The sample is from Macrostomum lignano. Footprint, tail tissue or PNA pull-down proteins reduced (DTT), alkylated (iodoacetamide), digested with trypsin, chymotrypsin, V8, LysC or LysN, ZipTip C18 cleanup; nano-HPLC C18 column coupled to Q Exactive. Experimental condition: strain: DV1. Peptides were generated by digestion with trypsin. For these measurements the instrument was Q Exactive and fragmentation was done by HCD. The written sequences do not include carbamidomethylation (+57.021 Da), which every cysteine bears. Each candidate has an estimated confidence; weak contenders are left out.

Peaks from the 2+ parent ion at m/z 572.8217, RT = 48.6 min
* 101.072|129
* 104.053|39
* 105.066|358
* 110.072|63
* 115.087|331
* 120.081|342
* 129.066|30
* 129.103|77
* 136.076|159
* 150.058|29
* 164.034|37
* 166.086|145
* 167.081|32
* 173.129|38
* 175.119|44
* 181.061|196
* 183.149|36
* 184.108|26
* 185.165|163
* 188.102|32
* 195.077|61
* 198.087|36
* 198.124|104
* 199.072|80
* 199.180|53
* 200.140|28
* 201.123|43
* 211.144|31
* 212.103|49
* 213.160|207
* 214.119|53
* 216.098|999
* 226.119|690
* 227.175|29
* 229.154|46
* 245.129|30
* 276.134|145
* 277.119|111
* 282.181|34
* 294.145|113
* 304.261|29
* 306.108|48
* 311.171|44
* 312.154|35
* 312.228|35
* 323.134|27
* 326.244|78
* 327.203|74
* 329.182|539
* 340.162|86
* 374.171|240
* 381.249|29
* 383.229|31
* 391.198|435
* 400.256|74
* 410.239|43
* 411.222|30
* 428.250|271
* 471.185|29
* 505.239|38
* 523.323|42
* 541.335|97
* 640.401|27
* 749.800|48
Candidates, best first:
  SQLVIVNPQF (0.99)
Elemental formula: C53H85N13O15 | Calculated monoisotopic mass: 1143.6288 Da | Matched intensity: 73% | Cleavages seen: 8 of 9 | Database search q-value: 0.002 | Specificity: one end was not made by the enzyme | Stretches of unproven order: S1-Q2
Labelled peaks: 166.086 (y1), 294.145 (y2), 391.198 (y3), 505.239 (y4), 216.098 (b2), 329.182 (b3), 428.250 (b4), 541.335 (b5), 640.401 (b6), 276.134 (y2-H2O), 277.119 (y2-NH3), 374.171 (y3-NH3), 198.087 (b2-H2O), 199.072 (b2-NH3), 311.171 (b3-H2O), 312.154 (b3-NH3), 410.239 (b4-H2O), 411.222 (b4-NH3), 523.323 (b5-H2O), 188.102 (a2), 400.256 (a4), 184.108 (int. NP-CO), 185.165 (int. LV-CO), 198.124 (int. PQ-CO), 212.103 (int. NP), 213.160 (int. LV), 214.119 (int. VN), 226.119 (int. PQ), 312.228 (int. VIV), 326.244 (int. LVI), 327.203 (int. IVN), 340.162 (int. NPQ), 101.072 (imm(Q)), 120.081 (imm(F))